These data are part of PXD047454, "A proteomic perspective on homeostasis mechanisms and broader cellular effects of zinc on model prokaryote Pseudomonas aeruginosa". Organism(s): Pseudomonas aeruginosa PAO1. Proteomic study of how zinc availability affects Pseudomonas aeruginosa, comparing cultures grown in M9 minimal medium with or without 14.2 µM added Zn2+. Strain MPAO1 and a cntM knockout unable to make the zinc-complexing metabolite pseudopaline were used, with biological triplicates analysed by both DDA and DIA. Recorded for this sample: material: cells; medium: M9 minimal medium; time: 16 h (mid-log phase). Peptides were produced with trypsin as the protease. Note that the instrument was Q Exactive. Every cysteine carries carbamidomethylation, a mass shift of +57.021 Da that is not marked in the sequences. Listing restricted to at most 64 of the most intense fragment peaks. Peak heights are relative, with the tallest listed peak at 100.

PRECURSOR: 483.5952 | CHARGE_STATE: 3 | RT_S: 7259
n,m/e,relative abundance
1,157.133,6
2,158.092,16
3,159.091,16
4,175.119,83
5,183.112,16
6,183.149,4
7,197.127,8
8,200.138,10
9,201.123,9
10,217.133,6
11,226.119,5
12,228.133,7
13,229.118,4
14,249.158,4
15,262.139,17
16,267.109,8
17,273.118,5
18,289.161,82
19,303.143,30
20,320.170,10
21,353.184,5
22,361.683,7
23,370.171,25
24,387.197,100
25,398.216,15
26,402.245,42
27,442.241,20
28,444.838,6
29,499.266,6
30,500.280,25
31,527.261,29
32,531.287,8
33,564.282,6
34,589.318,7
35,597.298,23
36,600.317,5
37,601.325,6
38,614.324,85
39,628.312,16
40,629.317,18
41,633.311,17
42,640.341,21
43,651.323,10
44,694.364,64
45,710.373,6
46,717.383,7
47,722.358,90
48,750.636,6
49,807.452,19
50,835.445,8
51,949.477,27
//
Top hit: YRPFSAINLPDR
P(correct): 99%
Formula: C66H101N19O18
Intensity explained: 64%
Cleavages seen: 7 of 11
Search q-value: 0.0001
Protein match: 2-isopropylmalate synthase (leuA, Q9HXK5)
Taxon: Pseudomonas aeruginosa
Precursor neutral mass: 1447.764 Da
Residues whose order the peaks leave open: Y1-R2, P3-S5, P10-D11
Peak labels: 387.20 y3, 722.36 b6, 614.32 y5, 175.12 y1, 694.36 a6, 303.14 b2-17, 949.48 b8, 370.17 y3-17, 500.28 y4, 597.30 y5-17, 807.45 a7, 629.32 b11-17^2, 633.31 b5-18, 158.09 y1-17, 200.14 int(IN-28), 320.17 b2, 651.32 b5, 835.45 b7, 228.13 int(IN), 361.68 b6^2, 710.37 y6-17, 273.12 y2-17
Likely also present: FLHEIYNEIGGR (3+, m/z 483.25): 289.16 y3, 398.22 b3, 402.25 y4, 527.26 b4, 531.29 y5, 640.34 b5